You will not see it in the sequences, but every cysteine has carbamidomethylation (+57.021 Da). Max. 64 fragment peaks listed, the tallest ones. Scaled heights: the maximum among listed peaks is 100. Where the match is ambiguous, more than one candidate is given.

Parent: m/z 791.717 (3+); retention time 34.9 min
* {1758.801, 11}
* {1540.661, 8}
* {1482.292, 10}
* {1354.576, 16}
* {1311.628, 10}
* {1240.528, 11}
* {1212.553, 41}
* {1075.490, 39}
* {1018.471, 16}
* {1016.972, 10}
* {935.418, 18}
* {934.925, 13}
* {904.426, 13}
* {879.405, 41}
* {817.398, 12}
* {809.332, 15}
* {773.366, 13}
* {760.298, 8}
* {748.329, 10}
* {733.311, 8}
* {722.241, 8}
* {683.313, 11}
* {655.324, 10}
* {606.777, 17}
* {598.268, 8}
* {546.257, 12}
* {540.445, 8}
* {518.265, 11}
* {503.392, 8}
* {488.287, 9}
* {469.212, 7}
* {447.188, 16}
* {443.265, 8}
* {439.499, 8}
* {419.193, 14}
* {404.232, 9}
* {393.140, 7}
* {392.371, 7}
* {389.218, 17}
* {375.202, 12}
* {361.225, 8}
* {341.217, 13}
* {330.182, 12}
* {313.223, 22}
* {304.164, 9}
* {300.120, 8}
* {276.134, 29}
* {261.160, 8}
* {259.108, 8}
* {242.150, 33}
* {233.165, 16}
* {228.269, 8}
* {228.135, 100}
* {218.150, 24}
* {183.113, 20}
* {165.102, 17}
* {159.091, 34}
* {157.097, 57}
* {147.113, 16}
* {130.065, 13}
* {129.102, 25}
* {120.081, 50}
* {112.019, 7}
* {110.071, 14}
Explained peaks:
110.071	immonium H
120.081	immonium F
129.102	a2
147.113	y1
157.097	b2
159.091	immonium W
218.150	y2
228.135	b3
233.165	int LF-CO
242.150	int GAL
261.160	int LF
276.134	int FQ
300.120	int PDS
313.223	a4
341.217	b4
389.218	int LFQ
404.232	y3
447.188	int PDSF
488.287	b5
518.265	y4
546.257	int PDSFV
598.268	y12-NH3(2+)
606.777	y12(2+)
683.313	int PDSFVH
773.366	y15(2+)
817.398	y8
879.405	y17(2+)
904.426	y9
934.925	y18-NH3(2+)
1016.972	y19(2+)
1018.471	y10
1075.490	y11
1212.553	y12
1311.628	y13
Call: VGALFQPDSFVHGNSGAGNNWAK (confidence 0.99)
Modifications: none
Formula: C106H153N31O32
Theoretical neutral mass: 2372.1298 Da
Intensity explained: 71%
Bonds covered: 16 of 22
Observed mass: 2372.129 Da
Stretches of unproven order: V1-G2, P7-D8, S9-F10, G16-N19

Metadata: Protease: trypsin. Measurements were performed with Q Exactive as the instrument.